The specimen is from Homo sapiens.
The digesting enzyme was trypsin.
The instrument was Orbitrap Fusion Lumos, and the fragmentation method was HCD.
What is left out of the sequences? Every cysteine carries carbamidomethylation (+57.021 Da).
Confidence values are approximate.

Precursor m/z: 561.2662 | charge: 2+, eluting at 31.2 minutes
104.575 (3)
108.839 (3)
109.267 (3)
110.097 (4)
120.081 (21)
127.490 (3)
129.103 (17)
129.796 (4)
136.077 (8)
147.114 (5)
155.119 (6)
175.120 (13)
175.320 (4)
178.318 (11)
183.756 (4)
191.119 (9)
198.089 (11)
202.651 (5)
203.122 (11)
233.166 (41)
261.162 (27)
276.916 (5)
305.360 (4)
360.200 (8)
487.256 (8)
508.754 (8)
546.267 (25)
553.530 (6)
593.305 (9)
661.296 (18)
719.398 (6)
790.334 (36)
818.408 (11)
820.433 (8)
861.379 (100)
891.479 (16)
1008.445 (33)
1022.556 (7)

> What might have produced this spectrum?
1. IFAQ[+0.9840]DGEGQR [90%]

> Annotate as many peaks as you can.
y8 861.38
a2 233.17
y7 790.33
y9 1008.45
b2 261.16
y5 546.27
imm. F 120.08
y6 661.30
y1 175.12
y3 360.20